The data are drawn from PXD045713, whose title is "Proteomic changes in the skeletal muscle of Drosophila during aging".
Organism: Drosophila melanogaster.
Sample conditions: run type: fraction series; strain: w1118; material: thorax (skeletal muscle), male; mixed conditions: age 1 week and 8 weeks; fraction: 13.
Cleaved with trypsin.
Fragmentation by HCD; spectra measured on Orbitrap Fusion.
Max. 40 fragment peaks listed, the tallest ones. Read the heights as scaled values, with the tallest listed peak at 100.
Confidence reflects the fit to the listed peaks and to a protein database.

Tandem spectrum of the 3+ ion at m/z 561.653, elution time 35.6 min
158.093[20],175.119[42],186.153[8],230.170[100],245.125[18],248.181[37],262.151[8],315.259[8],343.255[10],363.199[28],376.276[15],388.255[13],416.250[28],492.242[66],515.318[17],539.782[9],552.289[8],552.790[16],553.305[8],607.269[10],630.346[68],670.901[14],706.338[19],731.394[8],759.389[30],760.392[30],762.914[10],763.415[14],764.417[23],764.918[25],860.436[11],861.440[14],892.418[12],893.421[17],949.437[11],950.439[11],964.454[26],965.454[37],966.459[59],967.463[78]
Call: (tmt)-K(tmt)MEEEMAK(tmt), very likely, 90%
Chemical formula: C64[13C]12H130N13[15N]3O21S2 | Share of listed intensity explained: 13% | Cleavages seen: 2 of 7 | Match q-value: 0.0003 | Observed mass: 1681.937 Da | Stretches of unproven order: K1-E5, M6-A7
Assigned peaks: cleaved tag = 230.170 | y1 = 376.276 | b5(2+) = 553.305